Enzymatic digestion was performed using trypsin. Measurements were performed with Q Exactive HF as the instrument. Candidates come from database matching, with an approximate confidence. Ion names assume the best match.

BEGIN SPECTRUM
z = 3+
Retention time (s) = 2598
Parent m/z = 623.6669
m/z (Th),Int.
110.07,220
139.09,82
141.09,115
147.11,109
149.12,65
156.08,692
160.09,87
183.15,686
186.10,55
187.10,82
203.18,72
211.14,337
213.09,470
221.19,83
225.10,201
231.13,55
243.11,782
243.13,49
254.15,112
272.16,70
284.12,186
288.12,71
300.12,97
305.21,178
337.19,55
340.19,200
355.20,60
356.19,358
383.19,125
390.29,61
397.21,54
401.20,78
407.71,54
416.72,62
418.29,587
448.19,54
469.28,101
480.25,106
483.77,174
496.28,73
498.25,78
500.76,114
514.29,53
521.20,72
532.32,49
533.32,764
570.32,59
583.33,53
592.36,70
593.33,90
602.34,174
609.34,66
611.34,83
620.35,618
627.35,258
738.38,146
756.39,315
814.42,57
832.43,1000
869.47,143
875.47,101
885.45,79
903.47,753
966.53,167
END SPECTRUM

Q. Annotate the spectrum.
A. H immonium 110.07; y1+ 156.08; internal PL-CO 183.15; internal PL 211.14; internal PD 213.09; y2-H2O+ 225.10; y2+ 243.11; internal LE 243.13; internal GTI-H2O 254.15; internal GTI 272.16; internal PDA 284.12; internal EGT 288.12; internal DSP 300.12; internal PLE 340.19; y3+ 356.19; internal DAPL 397.21; internal LEGT 401.20; b1+ 418.29; y4+ 469.28; y9++ 483.77; internal PLEGT 498.25; b2+ 533.32; y5+ 570.32; a3+ 592.36; b3-H2O+ 602.34; y6-H2O+ 609.34; internal PLEGTI 611.34; b3+ 620.35; y6+ 627.35; y7-H2O+ 738.38; y7+ 756.39; b5-H2O+ 814.42; b5+ 832.43; y8+ 869.47; b6-H2O+ 885.45; b6+ 903.47; y9+ 966.53

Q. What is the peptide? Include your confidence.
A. (+304.21)-IDSPDAPLEGTIISH
Certainty: almost certain
Other contenders: -